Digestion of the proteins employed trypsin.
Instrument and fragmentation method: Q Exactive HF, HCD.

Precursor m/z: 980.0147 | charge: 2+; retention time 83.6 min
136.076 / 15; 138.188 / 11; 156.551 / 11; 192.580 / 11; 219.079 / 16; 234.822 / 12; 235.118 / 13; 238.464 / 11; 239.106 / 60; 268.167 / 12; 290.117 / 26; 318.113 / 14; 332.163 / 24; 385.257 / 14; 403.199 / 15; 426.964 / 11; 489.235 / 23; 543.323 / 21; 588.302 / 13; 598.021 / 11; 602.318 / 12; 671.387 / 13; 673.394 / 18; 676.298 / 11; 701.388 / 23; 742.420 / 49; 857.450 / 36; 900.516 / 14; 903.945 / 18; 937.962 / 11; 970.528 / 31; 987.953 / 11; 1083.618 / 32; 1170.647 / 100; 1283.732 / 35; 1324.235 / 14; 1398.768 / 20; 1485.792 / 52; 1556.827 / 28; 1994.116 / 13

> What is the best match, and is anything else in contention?
LAM[Oxidation]AASDISLLDAQSAPLR
Confidence in the match: 99%

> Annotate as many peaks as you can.
1170.647 (y11) | 1485.792 (y14) | 742.420 (y7) | 857.450 (y8) | 1283.732 (y12) | 1083.618 (y10) | 970.528 (y9) | 1556.827 (y15) | 290.117 (int. AM[Oxidation]A) | 332.163 (b3) | 543.323 (y5) | 1398.768 (y13) | 219.079 (int. AM[Oxidation]) | 403.199 (b4) | 385.257 (y3) | 671.387 (y6) | 268.167 (b3-CH4SO) | 676.298 (b7)

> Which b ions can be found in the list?
b3, b4 and b7.

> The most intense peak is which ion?
The signal at m/z 1170.647 is annotated y11: the last 11 residues (SLLDAQSAPLR), charge 1+.

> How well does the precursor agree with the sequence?
The calculated m/z is 980.0144, so the error is +0.3 ppm.

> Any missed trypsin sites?
Count: 0.